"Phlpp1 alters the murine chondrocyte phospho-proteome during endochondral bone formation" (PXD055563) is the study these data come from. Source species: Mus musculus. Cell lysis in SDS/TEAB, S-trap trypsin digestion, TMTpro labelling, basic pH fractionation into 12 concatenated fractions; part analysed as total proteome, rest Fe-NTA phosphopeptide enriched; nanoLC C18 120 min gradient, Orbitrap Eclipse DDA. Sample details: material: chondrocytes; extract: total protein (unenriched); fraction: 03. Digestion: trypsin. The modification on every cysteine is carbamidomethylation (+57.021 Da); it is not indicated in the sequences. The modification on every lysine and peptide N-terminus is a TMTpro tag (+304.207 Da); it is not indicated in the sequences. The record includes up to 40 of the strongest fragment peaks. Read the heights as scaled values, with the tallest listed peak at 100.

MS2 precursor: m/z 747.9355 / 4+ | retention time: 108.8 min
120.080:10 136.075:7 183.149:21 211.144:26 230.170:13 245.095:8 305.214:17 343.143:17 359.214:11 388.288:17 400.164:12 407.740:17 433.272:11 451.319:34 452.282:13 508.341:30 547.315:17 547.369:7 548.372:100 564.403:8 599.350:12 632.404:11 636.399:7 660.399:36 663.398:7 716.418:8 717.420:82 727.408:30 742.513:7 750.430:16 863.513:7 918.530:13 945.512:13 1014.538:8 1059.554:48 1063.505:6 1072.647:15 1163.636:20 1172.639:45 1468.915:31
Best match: FFQPVLKPM(+15.99)LPPDAFQGK, very likely
Monoisotopic mass: 2987.7128 Da; Mass error: +0.0 ppm; Bond coverage: 8 of 17; Measured neutral mass: 2987.713 Da; Residues whose order the peaks leave open: P4-K7, P8-L10, P11-F15
Explained peaks: 120.080 = immonium F, 305.214 = tag ion, 451.319 = y1, 452.282 = b1, 508.341 = y2, 599.350 = b2, 636.399 = y3, 727.408 = b3, 742.513 = PVLK internal, 1163.636 = y8, 1468.915 = b7